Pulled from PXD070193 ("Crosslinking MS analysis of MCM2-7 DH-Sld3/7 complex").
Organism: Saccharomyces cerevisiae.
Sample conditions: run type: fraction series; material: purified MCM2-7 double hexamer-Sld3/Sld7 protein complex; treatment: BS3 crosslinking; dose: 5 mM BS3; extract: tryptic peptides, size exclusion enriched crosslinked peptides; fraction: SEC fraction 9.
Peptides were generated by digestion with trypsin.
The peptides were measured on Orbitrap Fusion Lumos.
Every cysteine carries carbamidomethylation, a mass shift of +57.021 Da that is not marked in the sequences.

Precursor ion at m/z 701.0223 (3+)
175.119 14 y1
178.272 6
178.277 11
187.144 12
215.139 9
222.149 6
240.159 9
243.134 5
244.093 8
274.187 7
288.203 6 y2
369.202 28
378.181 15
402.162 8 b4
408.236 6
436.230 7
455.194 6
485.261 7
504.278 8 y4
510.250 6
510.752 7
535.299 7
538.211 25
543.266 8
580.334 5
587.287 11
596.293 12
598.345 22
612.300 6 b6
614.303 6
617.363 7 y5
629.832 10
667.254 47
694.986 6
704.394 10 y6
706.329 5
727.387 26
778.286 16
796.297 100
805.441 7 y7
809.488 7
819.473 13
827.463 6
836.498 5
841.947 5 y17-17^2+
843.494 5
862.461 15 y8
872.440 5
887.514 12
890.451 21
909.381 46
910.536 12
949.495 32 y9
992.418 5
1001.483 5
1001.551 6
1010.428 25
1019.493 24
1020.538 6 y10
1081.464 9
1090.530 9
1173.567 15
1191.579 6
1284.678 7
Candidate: ASQDPIGGLNQASGTSLSEIR
ID confidence: secure
Mods: none
Monoisotopic mass: 2100.0447 Da
Precursor mass error: +0.2 ppm
Precursor neutral mass: 2100.045 Da
Specificity: one end was not made by the enzyme
Order not fixed by the main ion series: A1-D4, P5-I6, G7-Q11, S18-E19